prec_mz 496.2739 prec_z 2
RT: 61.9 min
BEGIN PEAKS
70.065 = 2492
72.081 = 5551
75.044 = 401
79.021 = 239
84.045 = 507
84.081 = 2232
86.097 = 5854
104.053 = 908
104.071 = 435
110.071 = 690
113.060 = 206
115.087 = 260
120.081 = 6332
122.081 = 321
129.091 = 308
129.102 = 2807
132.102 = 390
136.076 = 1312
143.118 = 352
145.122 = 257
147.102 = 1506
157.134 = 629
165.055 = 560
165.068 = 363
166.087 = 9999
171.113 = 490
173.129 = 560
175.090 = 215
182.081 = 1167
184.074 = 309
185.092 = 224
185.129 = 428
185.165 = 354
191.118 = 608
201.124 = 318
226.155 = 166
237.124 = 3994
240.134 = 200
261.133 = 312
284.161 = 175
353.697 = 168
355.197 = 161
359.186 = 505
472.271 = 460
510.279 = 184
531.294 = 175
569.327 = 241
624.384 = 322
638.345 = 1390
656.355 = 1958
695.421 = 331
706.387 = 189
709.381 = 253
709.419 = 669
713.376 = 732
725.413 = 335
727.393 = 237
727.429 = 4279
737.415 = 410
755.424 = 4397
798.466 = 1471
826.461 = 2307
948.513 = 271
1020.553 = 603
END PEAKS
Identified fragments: 166.087 (y1), 237.124 (y2), 359.186 (b3), 472.271 (b4), 569.327 (b5), 656.355 (b6), 755.424 (b7), 826.461 (b8), 638.345 (b6-H2O), 737.415 (b7-H2O), 175.090 (a2), 727.429 (a7), 798.466 (a8), 143.118 (internal VA-CO), 171.113 (internal VA), 185.092 (internal PS), 284.161 (internal PSV), 355.197 (internal PSVA), 70.065 (Imm-P), 72.081 (Imm-V), 86.097 (Imm-L/I), 104.053 (Imm-M), 120.081 (Imm-F)
Best hit: MARLPSVAF - 99%
Chemical formula: C45H74N12O11S; Share of listed intensity explained: 71%; Protein's organism: Homo sapiens; Measured neutral mass: 990.533 Da; Order not shown by the fragments: M1-R3

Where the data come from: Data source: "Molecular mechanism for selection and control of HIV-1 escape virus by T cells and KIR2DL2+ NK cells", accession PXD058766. Species listed for the study: Homo sapiens and Human immunodeficiency virus 1. Sample conditions: strain: CD4.221-C*12:02; material: B lymphoblastoid cells; treatment: HIV-1 NL4-3 PolV472A infection; genotype: virus Pol V472A mutant; time: 3 days post infection; extract: HLA class I peptides (W6/32 immunoprecipitation); fraction: even fraction pool. Undigested sample; no protease applied. MS used: Q Exactive HF.